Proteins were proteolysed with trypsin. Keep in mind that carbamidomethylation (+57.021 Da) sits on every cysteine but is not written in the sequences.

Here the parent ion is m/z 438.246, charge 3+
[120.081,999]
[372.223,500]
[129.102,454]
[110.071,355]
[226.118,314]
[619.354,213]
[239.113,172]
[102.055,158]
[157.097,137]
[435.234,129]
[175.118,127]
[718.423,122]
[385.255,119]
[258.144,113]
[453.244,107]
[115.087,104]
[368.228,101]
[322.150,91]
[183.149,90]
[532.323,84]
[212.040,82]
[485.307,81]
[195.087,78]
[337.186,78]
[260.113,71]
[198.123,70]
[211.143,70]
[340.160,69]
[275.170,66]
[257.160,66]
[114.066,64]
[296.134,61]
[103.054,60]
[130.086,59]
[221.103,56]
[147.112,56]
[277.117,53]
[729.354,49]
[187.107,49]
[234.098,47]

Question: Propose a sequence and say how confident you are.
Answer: HTTIFEVLPQK
Certainty: 99%
Could also be: none

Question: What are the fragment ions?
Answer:
mz,ion
120.081,imm(F)
372.223,y3
129.102,y1-H2O
110.071,imm(H)
226.118,internal PQ
239.113,b2
102.055,imm(E)
435.234,b4-H2O
258.144,y2-NH3
453.244,b4
322.150,b3-H2O
183.149,internal LP-CO
485.307,y4
198.123,internal PQ-CO
211.143,internal LP
340.160,b3
275.170,y2
257.160,y2-H2O
130.086,y1-NH3
221.103,b2-H2O
147.112,y1
277.117,internal FE
729.354,b6